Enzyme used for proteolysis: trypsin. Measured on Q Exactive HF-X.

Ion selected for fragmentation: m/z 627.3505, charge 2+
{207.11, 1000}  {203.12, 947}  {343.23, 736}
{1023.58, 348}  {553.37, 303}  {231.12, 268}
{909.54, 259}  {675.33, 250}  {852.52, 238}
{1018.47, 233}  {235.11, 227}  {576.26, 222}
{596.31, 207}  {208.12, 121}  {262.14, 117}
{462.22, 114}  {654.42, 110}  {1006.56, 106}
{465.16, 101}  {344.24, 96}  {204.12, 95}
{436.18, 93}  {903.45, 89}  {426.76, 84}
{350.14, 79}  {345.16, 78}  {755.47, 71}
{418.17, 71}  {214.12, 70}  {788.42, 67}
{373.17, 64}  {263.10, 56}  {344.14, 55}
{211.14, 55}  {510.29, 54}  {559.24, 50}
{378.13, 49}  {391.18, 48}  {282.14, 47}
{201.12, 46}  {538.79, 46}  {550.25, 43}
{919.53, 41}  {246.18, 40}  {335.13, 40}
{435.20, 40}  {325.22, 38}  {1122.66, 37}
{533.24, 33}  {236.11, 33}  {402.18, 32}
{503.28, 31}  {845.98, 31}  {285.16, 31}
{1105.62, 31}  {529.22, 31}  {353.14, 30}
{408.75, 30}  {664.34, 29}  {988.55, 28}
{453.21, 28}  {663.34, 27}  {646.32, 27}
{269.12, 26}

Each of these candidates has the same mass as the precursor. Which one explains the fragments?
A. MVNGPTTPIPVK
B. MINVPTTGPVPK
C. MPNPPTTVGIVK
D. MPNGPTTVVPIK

Answer: A, MVNGPTTPIPVK. Matched fragment ions of the b and y series: 13 for A, 2 for B, 2 for C and 1 for D.

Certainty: high, 99%
Peaks accounted for: 203.12 (a2), 214.12 (internal VN), 231.12 (b2), 246.18 (y2), 343.23 (y3), 345.16 (b3), 402.18 (b4), 426.76 (y8++), 503.28 (y10-H2O++), 510.29 (internal PTTPI), 553.37 (y5), 654.42 (y6), 755.47 (y7), 852.52 (y8), 909.54 (y9), 1006.56 (y10-NH3), 1023.58 (y10), 1105.62 (y11-NH3), 1122.66 (y11)